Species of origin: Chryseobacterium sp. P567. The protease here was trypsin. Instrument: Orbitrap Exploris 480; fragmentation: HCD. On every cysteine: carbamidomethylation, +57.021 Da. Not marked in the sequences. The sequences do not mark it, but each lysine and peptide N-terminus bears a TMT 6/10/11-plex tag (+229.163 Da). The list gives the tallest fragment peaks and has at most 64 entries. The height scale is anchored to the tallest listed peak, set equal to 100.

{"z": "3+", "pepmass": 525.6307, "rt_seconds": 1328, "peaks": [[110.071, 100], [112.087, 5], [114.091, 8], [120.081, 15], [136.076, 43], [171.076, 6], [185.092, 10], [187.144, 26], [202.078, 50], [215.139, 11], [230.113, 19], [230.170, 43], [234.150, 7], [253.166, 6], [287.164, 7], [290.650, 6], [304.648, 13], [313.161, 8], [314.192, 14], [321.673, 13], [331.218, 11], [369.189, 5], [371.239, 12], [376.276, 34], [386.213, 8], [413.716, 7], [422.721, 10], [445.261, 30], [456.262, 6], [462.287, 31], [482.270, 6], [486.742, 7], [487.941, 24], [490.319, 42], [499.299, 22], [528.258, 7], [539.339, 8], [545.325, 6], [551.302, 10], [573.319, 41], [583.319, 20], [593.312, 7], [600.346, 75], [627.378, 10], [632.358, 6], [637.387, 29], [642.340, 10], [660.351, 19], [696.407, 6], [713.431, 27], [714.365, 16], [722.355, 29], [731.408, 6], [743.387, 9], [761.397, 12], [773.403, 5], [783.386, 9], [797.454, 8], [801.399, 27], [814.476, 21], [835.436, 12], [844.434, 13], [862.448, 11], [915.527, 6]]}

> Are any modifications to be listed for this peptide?
No, none.

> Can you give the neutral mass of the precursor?
Evaluating 3 × (m/z − 1.00728) gives 1573.870 Da.

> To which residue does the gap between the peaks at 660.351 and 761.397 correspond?
The gap is 101.046, which matches threonine (T), residue mass 101.048.

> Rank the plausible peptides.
{"TNQSTTITLRPN": "90%"}

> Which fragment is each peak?
112.09 → imm R-NH3
230.11 → y2
230.17 → intact tag
331.22 → b1
369.19 → y3-NH3
371.24 → internal TLR
386.21 → y3
445.26 → b2
482.27 → y4-NH3
499.30 → y4
545.33 → a3
573.32 → b3
583.32 → y5-NH3
600.35 → y5
632.36 → a4
642.34 → b4-H2O
660.35 → b4
696.41 → y6-NH3
713.43 → y6
743.39 → b5-H2O
761.40 → b5
797.45 → y7-NH3
814.48 → y7
844.43 → b6-H2O
862.45 → b6
915.53 → y8

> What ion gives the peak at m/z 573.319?
m/z 573.319 corresponds to b3, i.e. the first 3 residues (TNQ), charge 1+.

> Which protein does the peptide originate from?
DNA-directed RNA polymerase subunit beta (rpoB, A0A1Z3W4T4, Chryseobacterium indologenes), residues 727 to 738; number of other genes with the same peptide: 1.

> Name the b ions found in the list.
b1, b2, b3, b4, b5 and b6.

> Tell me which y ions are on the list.
y2, y3, y4, y5, y6, y7 and y8.